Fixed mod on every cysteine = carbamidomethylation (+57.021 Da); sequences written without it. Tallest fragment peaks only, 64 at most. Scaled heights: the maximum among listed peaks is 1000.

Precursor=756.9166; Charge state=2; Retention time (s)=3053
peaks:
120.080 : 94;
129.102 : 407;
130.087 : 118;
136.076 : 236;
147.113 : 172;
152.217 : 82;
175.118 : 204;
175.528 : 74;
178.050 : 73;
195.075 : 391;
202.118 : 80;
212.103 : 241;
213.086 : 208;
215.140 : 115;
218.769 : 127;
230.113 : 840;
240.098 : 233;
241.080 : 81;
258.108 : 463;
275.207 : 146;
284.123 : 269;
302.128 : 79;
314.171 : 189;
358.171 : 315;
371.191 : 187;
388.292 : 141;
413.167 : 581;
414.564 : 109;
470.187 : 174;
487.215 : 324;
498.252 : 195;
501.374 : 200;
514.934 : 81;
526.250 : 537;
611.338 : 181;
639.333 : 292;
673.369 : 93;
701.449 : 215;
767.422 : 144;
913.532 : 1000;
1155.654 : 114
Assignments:
* 147.113 = y1 +K
* 275.207 = y2 +K
* 388.292 = y3 +L
* 501.374 = y4 +L
* 701.449 = y6 +AE
* 913.532 = y8 +PD
* 1155.654 = y10 +EI
* 230.113 = b2 +TQ
* 358.171 = b3 +Q
* 487.215 = b4 +E
* 129.102 = y1-H2O
* 130.087 = y1-NH3
* 212.103 = b2-H2O
* 213.086 = b2-NH3
* 470.187 = b4-NH3
* 202.118 = a2
* 240.098 = int QE-H2O
* 258.108 = int QE
* 284.123 = int PDA
* 314.171 = int AEL
* 371.191 = int QEI
* 413.167 = int PDAE
* 526.250 = int PDAEL
* 639.333 = int PDAELL
Proposed sequence: TQQEIPDAELLKK
Estimated probability: 0.99
Precursor error: -0.6 ppm | Explained intensity: 76% | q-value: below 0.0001 | Protein's organism: Proteus mirabilis | Precursor neutral mass: 1511.819 Da | Residues the ladder does not order: T1-Q2, P6-D7, A8-E9

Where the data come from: Species in the dataset: Candida albicans and Proteus mirabilis HI4320. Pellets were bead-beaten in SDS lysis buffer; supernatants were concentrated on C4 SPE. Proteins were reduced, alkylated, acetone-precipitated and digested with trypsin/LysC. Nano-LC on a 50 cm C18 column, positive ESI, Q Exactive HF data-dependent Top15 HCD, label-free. The sample: strain: HI4320; medium: KBM cell culture medium; treatment: none (unconditioned medium); time: 5 h. Proteins were cut into peptides with trypsin. Analysis was carried out on Q Exactive HF.